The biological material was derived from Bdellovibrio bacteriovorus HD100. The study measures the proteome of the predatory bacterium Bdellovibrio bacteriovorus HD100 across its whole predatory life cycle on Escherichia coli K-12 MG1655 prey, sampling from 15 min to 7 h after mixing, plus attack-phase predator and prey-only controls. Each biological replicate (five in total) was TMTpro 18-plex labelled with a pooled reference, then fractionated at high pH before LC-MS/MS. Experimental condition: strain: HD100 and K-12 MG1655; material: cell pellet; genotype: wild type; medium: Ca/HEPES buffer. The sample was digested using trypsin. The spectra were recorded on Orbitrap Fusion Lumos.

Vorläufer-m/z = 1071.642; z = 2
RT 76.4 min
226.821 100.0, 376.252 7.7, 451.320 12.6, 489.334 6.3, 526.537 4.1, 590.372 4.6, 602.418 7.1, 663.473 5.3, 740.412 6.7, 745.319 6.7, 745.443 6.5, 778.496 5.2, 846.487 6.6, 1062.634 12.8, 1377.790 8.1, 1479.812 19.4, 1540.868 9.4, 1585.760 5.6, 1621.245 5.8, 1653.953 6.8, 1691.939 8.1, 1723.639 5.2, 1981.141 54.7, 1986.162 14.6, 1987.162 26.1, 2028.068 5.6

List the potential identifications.
(tmtpro)-ALLYSINREDLVK(tmtpro)
Estimated confidence: 0.99

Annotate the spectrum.
1479.812 → b10
1062.634 → p-H2O++
451.320 → y1
1540.868 → y10
1377.790 → y9
376.252 → b1
602.418 → b3
1653.953 → y11
740.412 → b10++
846.487 → b12++
489.334 → b2
663.473 → y3
778.496 → y4

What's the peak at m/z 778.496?
Identity of m/z 778.496: y4 - the last 4 residues (DLVK), charge 1+.